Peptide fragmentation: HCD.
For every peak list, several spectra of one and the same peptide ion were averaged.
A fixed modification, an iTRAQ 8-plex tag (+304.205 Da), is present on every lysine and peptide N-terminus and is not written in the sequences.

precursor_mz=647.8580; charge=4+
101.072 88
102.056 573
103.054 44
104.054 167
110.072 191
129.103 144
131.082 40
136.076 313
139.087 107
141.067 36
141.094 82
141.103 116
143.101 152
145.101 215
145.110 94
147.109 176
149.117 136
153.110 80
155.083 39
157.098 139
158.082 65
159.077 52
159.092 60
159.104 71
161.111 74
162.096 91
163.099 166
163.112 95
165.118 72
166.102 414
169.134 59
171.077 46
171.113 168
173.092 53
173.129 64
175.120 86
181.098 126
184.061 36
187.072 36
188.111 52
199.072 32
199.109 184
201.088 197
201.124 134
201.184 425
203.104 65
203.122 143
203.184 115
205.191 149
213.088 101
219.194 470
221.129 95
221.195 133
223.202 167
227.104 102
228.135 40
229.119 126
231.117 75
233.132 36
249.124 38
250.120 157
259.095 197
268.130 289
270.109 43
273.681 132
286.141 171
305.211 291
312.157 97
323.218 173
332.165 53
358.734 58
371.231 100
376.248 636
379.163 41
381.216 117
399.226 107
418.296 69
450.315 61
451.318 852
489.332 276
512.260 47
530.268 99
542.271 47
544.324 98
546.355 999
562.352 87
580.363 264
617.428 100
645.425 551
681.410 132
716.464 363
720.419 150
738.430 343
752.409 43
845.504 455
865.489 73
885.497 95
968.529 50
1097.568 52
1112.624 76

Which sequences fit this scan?
AIGVAEPTSIMVETFGTEK
Assignment confidence: 99%

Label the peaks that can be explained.
102.06: imm(E), 104.05: imm(M), 228.14: internal GVA, 268.13: internal PTS-H2O, 286.14: internal PTS, 305.21: tag ion, 332.17: internal SIM, 376.25: b1, 399.23: internal PTSI, 451.32: y1, 489.33: b2, 530.27: internal PTSIM, 546.36: b3, 562.35: y2-H2O, 580.36: y2, 617.43: a4, 645.43: b4, 681.41: y3, 716.46: b5, 720.42: y4-H2O, 738.43: y4, 845.50: b6, 885.50: y5, 968.53: y6-H2O, 1097.57: y7-H2O, 1112.62: b9-H2O

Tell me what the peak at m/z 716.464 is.
The ion at m/z 716.464 is b5, corresponding to the first 5 residues (AIGVA), charge 1+.